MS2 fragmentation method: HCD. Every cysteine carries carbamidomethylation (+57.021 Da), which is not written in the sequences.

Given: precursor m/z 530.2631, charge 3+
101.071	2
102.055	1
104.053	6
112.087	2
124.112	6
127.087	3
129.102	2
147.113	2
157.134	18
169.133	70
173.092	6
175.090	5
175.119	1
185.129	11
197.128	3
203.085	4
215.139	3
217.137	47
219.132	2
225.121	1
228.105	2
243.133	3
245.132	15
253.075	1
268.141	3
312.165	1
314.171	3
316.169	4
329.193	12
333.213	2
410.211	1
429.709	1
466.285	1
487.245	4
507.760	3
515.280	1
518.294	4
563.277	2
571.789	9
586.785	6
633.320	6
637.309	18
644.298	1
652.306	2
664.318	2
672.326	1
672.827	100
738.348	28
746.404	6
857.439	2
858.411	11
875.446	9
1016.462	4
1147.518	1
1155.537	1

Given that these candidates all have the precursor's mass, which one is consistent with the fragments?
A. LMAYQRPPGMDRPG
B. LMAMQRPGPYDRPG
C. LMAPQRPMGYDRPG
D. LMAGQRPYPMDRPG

Answer: B (LMAMQRPGPYDRPG). A count of matched b and y ions gives 8 for A, 11 for B, 7 for C and 9 for D.

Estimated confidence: secure
Marked peaks: 672.83 y12 2+, 217.14 a2, 738.35 y13 2+, 637.31 y11 2+, 245.13 b2, 329.19 y3, 858.41 y8, 571.79 y10 2+, 173.09 y2, 104.05 imm(M), 175.09 int MA-CO, 487.25 int AMQR, 316.17 b3, 203.09 int MA, 507.76 y9 2+, 563.28 y10-NH3 2+, 664.32 y12-NH3 2+, 101.07 imm(Q), 112.09 imm(R-NH3), 429.71 y8 2+, 312.17 y3-NH3